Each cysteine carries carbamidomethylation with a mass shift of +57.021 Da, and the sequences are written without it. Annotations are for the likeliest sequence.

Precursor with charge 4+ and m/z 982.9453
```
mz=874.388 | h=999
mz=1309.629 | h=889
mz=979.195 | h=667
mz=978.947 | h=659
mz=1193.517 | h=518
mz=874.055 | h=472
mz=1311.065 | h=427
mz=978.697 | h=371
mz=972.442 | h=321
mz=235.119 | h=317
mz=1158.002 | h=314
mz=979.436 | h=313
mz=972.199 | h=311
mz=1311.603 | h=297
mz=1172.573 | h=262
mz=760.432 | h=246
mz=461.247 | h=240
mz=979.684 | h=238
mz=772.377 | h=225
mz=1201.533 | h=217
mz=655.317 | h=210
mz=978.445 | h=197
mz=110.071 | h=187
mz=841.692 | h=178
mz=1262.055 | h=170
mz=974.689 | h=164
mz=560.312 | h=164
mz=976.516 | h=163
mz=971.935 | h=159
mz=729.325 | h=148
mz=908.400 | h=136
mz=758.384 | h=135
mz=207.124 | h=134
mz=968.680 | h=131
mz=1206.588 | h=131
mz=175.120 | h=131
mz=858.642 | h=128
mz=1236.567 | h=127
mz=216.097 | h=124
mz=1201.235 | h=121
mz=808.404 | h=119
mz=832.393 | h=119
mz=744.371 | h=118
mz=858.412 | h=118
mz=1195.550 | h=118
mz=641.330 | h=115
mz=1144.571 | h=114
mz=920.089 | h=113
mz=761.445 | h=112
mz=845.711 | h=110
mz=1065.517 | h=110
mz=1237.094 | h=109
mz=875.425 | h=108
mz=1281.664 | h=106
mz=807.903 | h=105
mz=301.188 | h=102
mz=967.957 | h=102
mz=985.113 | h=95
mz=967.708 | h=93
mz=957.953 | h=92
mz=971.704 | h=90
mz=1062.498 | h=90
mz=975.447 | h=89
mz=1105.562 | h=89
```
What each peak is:
m/z 175.120: y1
m/z 461.247: y4
m/z 560.312: y5
m/z 760.432: y7
m/z 976.516: y9
m/z 1105.562: y10
m/z 1206.588: y11
m/z 729.325: y13 2+
m/z 1158.002: y22 2+
m/z 1193.517: y23 2+
m/z 1262.055: y24 2+
m/z 841.692: y24 3+
m/z 874.055: y25 3+
m/z 216.097: b3
m/z 744.371: b8
m/z 1172.573: b12
m/z 1309.629: b13
m/z 655.317: b13 2+
m/z 772.377: b15 2+
m/z 807.903: b16 2+
m/z 1236.567: b25 2+
m/z 908.400: b27 3+
m/z 985.113: b29 3+
m/z 1144.571: a12
m/z 978.445: prec-H2O 4+
m/z 978.697: prec-NH3 4+
m/z 207.124: int(HP-CO)
m/z 235.119: int(HP)
m/z 110.071: immonium H
m/z 808.404: b16 2+ isotope
m/z 874.388: y25 3+ isotope
m/z 978.947: prec-NH3 4+ isotope
m/z 979.195: prec-NH3 4+ 2nd isotope
Peptide: TGGIGDSRPPSFHPHAGGGSQENLDNDTETDSLVSAQR, carrying a sodium ion in place of a proton (+21.982 Da) at an undetermined site [40%]

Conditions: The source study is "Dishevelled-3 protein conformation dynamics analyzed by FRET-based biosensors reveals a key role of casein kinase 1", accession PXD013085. Source organism: Homo sapiens. Conditions of this sample: strain: HEK293; material: immunoprecipitated FLAG-DVL3 gel band from cells; genotype: FLAG-DVL3 overexpression; extract: TiO2 phosphopeptide enrichment; method: nanoLC-MS/MS DDA HCD, 65 min gradient. Digested with trypsin. Fragment ions were generated by HCD.